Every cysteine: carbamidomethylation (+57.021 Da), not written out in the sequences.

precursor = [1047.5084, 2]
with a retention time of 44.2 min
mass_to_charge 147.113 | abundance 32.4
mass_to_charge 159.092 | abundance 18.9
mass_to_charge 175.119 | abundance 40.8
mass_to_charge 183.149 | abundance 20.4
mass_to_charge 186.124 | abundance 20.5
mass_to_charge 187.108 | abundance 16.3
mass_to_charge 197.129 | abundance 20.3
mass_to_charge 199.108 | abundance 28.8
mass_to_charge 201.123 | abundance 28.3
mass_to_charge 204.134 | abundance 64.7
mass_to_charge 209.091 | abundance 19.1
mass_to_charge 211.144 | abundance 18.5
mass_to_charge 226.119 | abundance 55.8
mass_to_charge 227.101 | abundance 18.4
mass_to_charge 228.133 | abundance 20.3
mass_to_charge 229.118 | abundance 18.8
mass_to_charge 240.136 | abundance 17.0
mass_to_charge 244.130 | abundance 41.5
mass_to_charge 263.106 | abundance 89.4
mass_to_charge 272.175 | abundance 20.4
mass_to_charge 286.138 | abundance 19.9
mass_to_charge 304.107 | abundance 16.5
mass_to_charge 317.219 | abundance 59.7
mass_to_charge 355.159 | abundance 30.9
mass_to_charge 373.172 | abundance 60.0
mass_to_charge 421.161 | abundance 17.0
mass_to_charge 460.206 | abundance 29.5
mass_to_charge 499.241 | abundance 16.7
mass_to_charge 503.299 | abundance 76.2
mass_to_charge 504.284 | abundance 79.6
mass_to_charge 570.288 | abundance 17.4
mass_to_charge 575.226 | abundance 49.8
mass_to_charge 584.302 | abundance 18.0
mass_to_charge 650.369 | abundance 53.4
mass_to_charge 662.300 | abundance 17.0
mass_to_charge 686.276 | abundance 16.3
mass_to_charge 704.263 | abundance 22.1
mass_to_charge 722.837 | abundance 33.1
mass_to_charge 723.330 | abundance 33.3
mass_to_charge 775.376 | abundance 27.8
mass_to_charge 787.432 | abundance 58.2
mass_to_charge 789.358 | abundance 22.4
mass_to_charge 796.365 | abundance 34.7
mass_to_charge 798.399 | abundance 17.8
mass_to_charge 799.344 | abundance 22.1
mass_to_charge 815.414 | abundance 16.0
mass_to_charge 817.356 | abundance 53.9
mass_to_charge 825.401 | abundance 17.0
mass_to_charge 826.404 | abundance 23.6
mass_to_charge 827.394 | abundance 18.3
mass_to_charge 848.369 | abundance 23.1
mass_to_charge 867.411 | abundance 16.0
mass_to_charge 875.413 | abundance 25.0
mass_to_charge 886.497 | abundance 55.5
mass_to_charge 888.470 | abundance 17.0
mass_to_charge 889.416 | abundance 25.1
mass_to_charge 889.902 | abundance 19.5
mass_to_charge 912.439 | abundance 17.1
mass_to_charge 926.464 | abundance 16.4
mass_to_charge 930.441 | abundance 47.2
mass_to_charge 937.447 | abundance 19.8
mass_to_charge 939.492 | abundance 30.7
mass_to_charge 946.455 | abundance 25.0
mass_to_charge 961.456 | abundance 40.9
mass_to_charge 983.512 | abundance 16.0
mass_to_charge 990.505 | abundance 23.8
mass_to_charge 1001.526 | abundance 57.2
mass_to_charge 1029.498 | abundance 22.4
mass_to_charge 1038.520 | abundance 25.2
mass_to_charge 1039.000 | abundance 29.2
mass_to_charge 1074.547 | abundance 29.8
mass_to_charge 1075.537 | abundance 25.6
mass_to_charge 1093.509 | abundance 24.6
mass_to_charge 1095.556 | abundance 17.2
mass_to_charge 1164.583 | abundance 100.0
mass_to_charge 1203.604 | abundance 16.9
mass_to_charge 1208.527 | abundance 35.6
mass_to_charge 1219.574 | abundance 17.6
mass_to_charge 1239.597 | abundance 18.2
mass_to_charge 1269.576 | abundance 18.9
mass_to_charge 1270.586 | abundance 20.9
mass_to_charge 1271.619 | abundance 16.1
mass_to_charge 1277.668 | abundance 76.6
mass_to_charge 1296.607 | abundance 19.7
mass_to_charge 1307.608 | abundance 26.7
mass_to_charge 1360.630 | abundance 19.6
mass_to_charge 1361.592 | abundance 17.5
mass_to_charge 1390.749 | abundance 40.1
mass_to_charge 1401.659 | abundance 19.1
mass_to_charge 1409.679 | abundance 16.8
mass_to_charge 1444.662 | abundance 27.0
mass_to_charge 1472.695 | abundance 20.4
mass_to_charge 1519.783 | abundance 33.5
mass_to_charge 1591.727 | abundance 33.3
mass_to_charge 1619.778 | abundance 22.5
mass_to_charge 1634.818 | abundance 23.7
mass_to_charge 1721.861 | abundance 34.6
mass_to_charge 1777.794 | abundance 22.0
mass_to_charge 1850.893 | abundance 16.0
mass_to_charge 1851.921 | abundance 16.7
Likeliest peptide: DKESDELLYDVHFWIGK (0.99)
Explained intensity: 57%; Backbone bonds with an ion: 15 of 16; Protein match: Gelsolin-like domain-containing protein (PMEA_00025899, A0AAU9W0B7); Protein positions: 84-100; Neutral mass: 2093.002 Da
Explained peaks:
| m/z | ion |
|---|---|
| 147.113 | y1 |
| 204.134 | y2 |
| 317.219 | y3 |
| 503.299 | y4 |
| 650.369 | y5 |
| 787.432 | y6 |
| 886.497 | y7 |
| 1001.526 | y8 |
| 1164.583 | y9 |
| 1277.668 | y10 |
| 1390.749 | y11 |
| 1519.783 | y12 |
| 1634.818 | y13 |
| 1721.861 | y14 |
| 1850.893 | y15 |
| 244.130 | b2 |
| 373.172 | b3 |
| 460.206 | b4 |
| 575.226 | b5 |
| 704.263 | b6 |
| 817.356 | b7 |
| 930.441 | b8 |
| 1093.509 | b9 |
| 1208.527 | b10 |
| 1307.608 | b11 |
| 1444.662 | b12 |
| 722.837 | b12++ |
| 1591.727 | b13 |
| 796.365 | b13++ |
| 1777.794 | b14 |
| 889.416 | b14++ |
| 186.124 | y2-H2O |
| 187.108 | y2-NH3 |
| 983.512 | y8-H2O |
| 226.119 | b2-H2O |
| 227.101 | b2-NH3 |
| 355.159 | b3-H2O |
| 686.276 | b6-H2O |
| 799.344 | b7-H2O |
| 912.439 | b8-H2O |
| 937.447 | b15-NH3++ |
| 789.358 | a7 |
| 1038.520 | precursor-H2O++ |
| 1039.000 | precursor-NH3++ |
| 584.302 | internal-HFWI |
| 159.092 | imm(W) |

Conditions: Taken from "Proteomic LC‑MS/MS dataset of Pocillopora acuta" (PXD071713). Species: Pocillopora acuta. Protein digestion was performed with trypsin. Instrument and fragmentation method: Q Exactive HF, HCD.